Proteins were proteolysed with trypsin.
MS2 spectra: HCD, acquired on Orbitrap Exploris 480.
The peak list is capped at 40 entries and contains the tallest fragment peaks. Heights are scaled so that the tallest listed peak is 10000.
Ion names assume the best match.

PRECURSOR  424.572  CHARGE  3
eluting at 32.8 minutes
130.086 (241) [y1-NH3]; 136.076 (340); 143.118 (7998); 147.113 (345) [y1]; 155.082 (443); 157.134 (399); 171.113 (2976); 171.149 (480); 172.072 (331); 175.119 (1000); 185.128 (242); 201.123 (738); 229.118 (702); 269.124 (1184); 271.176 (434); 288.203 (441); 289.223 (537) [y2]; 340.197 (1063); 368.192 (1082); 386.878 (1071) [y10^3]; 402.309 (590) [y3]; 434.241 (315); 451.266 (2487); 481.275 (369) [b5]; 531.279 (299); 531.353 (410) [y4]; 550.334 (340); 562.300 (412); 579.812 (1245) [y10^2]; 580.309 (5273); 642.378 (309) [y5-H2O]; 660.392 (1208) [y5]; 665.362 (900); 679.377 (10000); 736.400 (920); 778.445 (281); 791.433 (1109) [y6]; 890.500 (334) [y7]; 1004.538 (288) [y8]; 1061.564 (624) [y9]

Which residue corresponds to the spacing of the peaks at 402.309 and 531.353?
Observed difference: 129.044. Matching residue: glutamate (E). Residue mass: 129.043.

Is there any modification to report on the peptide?
Yes, as follows: methylation on K10.

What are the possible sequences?
IPGNVMEEIK(me)K [85%]; alternatively other [15%]